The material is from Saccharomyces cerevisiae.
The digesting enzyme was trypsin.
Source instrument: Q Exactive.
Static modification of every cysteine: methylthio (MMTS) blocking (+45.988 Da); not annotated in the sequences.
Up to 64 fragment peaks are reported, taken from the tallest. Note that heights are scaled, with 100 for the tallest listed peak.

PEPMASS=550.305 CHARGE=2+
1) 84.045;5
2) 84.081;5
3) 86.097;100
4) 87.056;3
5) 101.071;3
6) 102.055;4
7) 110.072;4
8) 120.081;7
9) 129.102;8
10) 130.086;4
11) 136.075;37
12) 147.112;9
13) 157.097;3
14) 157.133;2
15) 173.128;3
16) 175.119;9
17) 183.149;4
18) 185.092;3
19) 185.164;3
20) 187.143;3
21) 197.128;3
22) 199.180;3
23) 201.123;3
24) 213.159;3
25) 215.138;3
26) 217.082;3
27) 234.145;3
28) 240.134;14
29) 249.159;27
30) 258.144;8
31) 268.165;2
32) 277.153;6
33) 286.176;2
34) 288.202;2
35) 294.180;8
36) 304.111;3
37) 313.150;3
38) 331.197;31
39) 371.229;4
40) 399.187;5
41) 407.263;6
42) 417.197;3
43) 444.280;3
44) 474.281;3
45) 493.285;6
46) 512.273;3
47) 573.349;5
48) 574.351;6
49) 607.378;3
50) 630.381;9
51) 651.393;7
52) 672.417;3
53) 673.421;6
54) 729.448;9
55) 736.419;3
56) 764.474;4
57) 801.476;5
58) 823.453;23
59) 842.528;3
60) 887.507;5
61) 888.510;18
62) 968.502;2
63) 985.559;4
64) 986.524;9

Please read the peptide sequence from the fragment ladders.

The precursor ion (m/z 550.305, charge 2+) has a neutral mass of 1098.595 Da.

Stepping through the y ions from the C-terminus, beginning from water plus a proton (19.018):
y1 147.112: +128.094 = K
y2 294.180: +147.068 = F
y3 407.263: +113.083 = L/I
y5 607.378: +200.115 = tentatively L/I + S, or T + V, order unknown
y6 736.419: +129.041 = E
y7 823.453: +87.034 = S
y8 986.524: +163.071 = Y
The last y ion falls 113.08 short of MH+, which corresponds to L/I

Sequence with mass gaps: LYSE[gap 200.115]LFK. I and L are not distinguished.

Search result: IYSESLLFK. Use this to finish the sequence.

The gap of 200.115 is SL, calculated 200.116.
Total: 1098.596 Da calculated, 1098.595 Da from the precursor.

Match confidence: 99%
Assignments: 84.045 -> immonium E-H2O, 84.081 -> immonium K-NH3, 86.097 -> immonium L/I, 102.055 -> immonium E, 120.081 -> immonium F, 129.102 -> y_1-H2O, 130.086 -> y_1-NH3, 136.075 -> immonium Y, 147.112 -> y_1, 173.128 -> int SL-CO, 201.123 -> int SL, 217.082 -> int SE, 249.159 -> a_2, 277.153 -> b_2, 294.180 -> y_2, 304.111 -> int SES, 407.263 -> y_3, 417.197 -> int SESL, 607.378 -> y_5, 736.419 -> y_6, 823.453 -> y_7, 968.502 -> y_8-H2O, 986.524 -> y_8
Probably co-isolated: GSILVSVIPSK (2+), giving 234.145 -> y_2, 258.144 -> b_3, 331.197 -> y_3, 371.229 -> b_4, 444.280 -> y_4, 630.381 -> y_6, 729.448 -> y_7, 842.528 -> y_8